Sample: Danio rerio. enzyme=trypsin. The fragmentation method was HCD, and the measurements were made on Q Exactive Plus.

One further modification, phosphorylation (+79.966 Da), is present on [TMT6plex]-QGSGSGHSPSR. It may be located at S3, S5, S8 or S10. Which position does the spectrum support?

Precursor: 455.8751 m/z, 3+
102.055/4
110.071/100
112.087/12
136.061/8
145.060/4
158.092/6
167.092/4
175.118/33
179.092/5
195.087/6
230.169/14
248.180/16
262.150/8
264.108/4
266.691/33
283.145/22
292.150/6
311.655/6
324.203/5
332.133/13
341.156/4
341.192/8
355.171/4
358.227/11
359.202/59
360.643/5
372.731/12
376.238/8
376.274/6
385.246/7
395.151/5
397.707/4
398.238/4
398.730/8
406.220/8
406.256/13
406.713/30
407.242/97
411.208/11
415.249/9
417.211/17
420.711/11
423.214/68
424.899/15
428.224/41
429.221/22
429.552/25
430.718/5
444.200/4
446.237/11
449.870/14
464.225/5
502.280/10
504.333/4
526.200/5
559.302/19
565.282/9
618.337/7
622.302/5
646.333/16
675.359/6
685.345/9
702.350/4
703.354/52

On the basis of y2 at 262.150 and y3 at 359.202, the site that fits is S8, not S10. Compatible with y5++ at 332.133, b5 at 646.333 and b6 at 703.354: S8. Not compatible: S5. Supporting ion data: b4 at 559.302, b5 at 646.333 and b6 at 703.354. Fit: S8, not S3. The site is S8, that is, [TMT6plex]-QGSGSGHS[Phospho]PSR.

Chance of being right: 98%
Peaks accounted for:
175.12 y1
262.15 y2
359.20 y3
526.20 y4
332.13 y5++
360.64 y6++
358.23 b1
415.25 b2
502.28 b3
559.30 b4
646.33 b5
703.35 b6
420.71 b7++
158.09 y1-NH3
341.19 y3-H2O
428.22 y4-H3PO4
565.28 y5-H3PO4
283.15 y5-H3PO4++
622.30 y6-H3PO4
311.66 y6-H3PO4++
355.17 y7-H3PO4++
395.15 y7-H2O++
685.35 b6-H2O
618.34 a5
675.36 a6
423.21 precursor-H3PO4+++
449.87 precursor-H2O+++
145.06 internal GS
167.09 internal GH-CO
195.09 internal GH
110.07 H immonium
112.09 R-NH3 immonium
230.17 tag ion